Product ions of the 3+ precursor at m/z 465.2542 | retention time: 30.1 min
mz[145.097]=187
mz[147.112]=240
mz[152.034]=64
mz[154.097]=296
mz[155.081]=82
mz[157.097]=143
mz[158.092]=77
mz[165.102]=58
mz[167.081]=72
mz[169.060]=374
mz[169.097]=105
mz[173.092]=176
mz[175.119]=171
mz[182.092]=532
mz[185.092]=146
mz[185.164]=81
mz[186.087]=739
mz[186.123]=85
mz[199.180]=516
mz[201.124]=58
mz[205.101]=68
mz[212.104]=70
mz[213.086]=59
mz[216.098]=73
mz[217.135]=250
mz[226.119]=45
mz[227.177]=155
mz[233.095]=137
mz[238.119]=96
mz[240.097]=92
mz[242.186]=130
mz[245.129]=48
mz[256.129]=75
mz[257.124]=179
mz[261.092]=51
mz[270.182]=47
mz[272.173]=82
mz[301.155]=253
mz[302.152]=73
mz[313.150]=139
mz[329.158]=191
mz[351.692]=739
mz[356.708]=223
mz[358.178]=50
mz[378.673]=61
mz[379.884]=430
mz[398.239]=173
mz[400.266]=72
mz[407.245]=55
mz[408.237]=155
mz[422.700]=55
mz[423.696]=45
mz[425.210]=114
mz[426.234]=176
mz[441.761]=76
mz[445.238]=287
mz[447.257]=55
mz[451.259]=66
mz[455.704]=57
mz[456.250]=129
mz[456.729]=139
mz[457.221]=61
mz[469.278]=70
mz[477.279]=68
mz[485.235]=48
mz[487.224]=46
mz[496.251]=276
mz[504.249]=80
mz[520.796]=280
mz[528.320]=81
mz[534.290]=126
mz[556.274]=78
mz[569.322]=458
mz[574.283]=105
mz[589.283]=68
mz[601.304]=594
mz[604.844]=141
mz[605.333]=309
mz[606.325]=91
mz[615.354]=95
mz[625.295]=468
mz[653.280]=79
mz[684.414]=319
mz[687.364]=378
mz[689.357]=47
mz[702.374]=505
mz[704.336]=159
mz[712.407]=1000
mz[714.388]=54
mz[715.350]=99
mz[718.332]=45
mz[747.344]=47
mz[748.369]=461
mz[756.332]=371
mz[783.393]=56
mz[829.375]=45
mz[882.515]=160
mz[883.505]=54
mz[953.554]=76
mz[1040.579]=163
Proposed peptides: {"GQAPSAGLPSQKPR": "99%"}
Calculated monoisotopic mass: 1392.7474 Da
Mass error: -4.7 ppm
Intensity explained: 32%
Backbone bonds with an ion: 11 of 13
Source protein: Ran-binding protein 3 (Ranbp3, A0A8C2MWX0)
Residues: 146-159
Organism: Cricetulus griseus
Precursor neutral mass: 1392.741 Da
Residues the ladder does not order: G1-Q2, G7-L8
Peaks accounted for: 175.12 = y1+; 272.17 = y2+; 400.27 = y3+; 528.32 = y4+; 615.35 = y5+; 712.41 = y6+; 356.71 = y6++; 882.52 = y8+; 441.76 = y8++; 953.55 = y9+; 477.28 = y9++; 1040.58 = y10+; 520.80 = y10++; 569.32 = y11++; 379.88 = y11+++; 604.84 = y12++; 186.09 = b2+; 257.12 = b3+; 169.06 = b2-NH3+; 240.10 = b3-NH3+; 158.09 = a2+; 216.10 = int(SAG); 238.12 = int(APS-H2O); 256.13 = int(APS); 313.15 = int(PSQ); 426.23 = int(LPSQ)

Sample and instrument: The sample was taken from Cricetulus griseus. The proteins had been digested by trypsin. Peptides were fragmented with HCD and the spectra were recorded on Orbitrap Eclipse.